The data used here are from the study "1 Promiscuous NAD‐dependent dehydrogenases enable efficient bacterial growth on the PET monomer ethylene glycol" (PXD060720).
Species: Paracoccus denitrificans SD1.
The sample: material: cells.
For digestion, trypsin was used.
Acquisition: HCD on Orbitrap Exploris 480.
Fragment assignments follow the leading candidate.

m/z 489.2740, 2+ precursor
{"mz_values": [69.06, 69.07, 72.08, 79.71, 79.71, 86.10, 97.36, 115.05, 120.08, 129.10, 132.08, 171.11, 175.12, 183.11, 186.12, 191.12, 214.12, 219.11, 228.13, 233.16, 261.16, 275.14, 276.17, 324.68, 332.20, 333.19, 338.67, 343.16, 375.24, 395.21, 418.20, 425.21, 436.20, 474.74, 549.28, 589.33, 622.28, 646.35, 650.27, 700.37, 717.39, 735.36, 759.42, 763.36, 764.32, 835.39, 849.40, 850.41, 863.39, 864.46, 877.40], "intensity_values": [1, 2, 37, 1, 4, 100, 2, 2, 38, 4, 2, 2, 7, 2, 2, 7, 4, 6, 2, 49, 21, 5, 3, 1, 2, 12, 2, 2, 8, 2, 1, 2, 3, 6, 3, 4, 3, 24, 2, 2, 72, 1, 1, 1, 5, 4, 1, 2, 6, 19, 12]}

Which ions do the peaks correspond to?
86.10 = L/I immonium; 717.39 = y7; 233.16 = a2; 120.08 = F immonium; 72.08 = V immonium; 646.35 = y6; 261.16 = b2; 864.46 = y8; 375.24 = y3; 191.12 = int(FA-28); 175.12 = y1; 219.11 = int(FA); 589.33 = y5; 276.17 = y2; 343.16 = int(AGVD); 332.20 = b3; 700.37 = y7-17; 228.13 = int(AGV)

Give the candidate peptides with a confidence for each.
{"IFAGVDVTR": "almost certain, 99%"}

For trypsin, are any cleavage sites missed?
No site was missed.

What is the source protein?
Succinate dehydrogenase flavoprotein subunit (sdhA, Q59661), residues 338 to 346; number of other genes with the same peptide: 1.

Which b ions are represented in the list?
b2 and b3.